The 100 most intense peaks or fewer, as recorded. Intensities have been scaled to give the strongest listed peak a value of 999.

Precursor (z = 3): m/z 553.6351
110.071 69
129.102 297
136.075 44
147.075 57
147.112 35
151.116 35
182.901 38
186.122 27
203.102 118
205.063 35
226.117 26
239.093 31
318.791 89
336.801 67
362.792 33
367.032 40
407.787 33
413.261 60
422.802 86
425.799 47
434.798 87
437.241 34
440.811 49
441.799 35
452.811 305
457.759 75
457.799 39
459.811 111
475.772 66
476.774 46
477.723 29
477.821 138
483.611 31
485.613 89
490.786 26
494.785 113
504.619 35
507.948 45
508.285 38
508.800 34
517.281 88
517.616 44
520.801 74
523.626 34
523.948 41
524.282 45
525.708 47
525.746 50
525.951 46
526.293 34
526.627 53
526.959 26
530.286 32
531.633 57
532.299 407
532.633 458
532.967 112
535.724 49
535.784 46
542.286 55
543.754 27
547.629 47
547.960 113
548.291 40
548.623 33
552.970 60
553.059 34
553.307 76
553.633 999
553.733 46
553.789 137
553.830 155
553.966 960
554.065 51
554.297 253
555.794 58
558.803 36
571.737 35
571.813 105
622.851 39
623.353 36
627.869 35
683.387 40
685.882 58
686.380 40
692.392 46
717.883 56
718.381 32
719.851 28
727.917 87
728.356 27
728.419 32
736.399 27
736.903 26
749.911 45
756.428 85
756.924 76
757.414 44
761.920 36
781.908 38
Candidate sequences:
- M[+15.9949]GPLKKDRIAKEEGA [90%]
Formula: C70H123N21O23S
Calculated mass: 1657.8821 Da
Matched intensity: 34%
Backbone bonds with an ion: 8 of 14
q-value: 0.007
Source protein: Large ribosomal subunit protein uL3 (RPL3, P39023)
Protein positions: 389-403
Organism: Homo sapiens
Neutral mass: 1657.883 Da
Peak assignments:
147.075  y2
437.241  y8^2+
558.803  y10^2+
622.851  y11^2+
727.917  y13^2+
485.613  y13^3+
756.428  y14^2+
504.619  y14^3+
205.063  b2
627.869  b11^2+
692.392  b12^2+
683.387  b12-18^2+
532.299  precursor-64^3+
547.629  precursor-18^3+
547.960  precursor-17^3+
553.633  precursor^3+
532.633  precursor-64^3+ isotope
532.967  precursor-64^3+ 2nd isotope
548.291  precursor-17^3+ isotope
548.623  precursor-17^3+ 2nd isotope
623.353  y11^2+ isotope
728.419  y13^2+ isotope
756.924  y14^2+ isotope

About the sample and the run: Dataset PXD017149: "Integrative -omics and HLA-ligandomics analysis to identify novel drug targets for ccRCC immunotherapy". Material from Homo sapiens was analysed. Sample conditions: material: tumor tissue; clinical group: clear cell renal cell carcinoma; extract: HLA class II peptides (Tü39 and L243 immunoprecipitation). Take into account that no protease digestion was applied to these peptides. Spectra were acquired by HCD fragmentation; the instrument was LTQ Orbitrap.